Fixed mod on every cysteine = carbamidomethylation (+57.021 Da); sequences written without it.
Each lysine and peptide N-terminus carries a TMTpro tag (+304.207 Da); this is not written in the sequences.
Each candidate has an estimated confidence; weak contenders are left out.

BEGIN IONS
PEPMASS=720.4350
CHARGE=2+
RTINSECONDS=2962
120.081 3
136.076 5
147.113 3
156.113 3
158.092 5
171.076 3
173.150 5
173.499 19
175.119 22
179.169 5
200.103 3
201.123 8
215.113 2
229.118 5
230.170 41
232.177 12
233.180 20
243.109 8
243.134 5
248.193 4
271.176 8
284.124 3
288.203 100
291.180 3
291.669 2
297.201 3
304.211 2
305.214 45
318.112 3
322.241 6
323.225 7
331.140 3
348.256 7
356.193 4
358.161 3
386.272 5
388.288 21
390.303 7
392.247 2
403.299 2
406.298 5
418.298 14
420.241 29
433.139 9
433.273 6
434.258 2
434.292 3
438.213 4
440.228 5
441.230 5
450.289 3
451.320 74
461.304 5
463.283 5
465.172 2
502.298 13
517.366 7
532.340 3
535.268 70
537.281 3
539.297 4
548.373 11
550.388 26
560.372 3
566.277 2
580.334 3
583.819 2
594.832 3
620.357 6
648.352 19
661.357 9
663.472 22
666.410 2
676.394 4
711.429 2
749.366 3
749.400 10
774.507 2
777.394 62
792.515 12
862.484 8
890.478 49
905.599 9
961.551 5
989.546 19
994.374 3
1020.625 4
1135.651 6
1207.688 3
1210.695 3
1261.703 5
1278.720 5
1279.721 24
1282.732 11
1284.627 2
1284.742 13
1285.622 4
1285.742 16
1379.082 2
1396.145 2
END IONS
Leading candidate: DDIELVK [99%]
Mods: only the fixed ones; Formula: C52[13C]14H112N10[15N]4O20; Mass error: +1.8 ppm; Share of listed intensity explained: 46%; Bonds covered: 6 of 6; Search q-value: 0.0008; Protein: Integrin beta-3 (Itgb3, Q8R2H2); Taxon: Rattus norvegicus; Precursor neutral mass: 1438.855 Da
Interpreted peaks:
y1 451.32
b2 535.27
b4 777.39
b5 890.48
whole tag 305.21
b1 420.24
y2 550.39
y3 663.47
b3 648.35
b6 989.55
y6-NH3^2+ 502.30
y4 792.52
a4 749.40
y5 905.60
a5 862.48
a3 620.36
a6 961.55
y6 1020.63
internal DIE 358.16
y1-NH3 434.29
y4-H2O 774.51
p-H2O^2+ 711.43
a1 392.25

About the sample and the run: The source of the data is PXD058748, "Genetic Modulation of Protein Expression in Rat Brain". Organism of origin: Rattus norvegicus. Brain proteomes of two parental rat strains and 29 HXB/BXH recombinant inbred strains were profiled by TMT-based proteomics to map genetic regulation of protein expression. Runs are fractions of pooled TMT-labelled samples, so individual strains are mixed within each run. Sample details: material: whole brain. Proteins were digested with trypsin. Setup: Orbitrap Fusion, HCD.